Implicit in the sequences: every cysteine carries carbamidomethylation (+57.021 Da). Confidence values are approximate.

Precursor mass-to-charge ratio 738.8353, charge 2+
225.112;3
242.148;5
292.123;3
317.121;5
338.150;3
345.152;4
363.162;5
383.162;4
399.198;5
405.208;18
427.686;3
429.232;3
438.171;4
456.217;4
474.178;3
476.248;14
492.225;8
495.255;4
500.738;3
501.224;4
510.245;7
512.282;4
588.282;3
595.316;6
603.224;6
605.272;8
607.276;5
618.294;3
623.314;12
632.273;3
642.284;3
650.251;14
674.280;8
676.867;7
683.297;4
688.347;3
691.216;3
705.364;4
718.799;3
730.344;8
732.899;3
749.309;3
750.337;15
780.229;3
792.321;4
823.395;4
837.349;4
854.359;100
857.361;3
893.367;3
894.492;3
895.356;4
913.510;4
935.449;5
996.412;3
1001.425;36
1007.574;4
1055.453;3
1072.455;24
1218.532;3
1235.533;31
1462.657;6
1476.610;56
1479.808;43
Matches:
#1 IQYAFPDNEGHVS: 0.99
Chemical formula: C66H93N17O22
Precursor mass error: -8.2 ppm
Share of listed intensity explained: 49%
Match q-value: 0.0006
Neutral mass: 1475.656 Da
Stretches of unproven order: I1-Q2, P6-D7, N8-E9, G10-S13
Explained peaks:
- b2, 242.148
- int(QYA), 363.162
- y4, 399.198
- b3, 405.208
- y8(2+), 427.686
- int(NEGH), 438.171
- b4, 476.248
- y9(2+), 501.224
- b5, 623.314
- y6, 642.284
- int(PDNEGH), 650.251
- y8-NH3, 837.349
- y8, 854.359
- y9, 1001.425
- y10-NH3, 1055.453
- y10, 1072.455
- y11, 1235.533

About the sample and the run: Proteolysis: trypsin. Acquired on timsTOF Pro.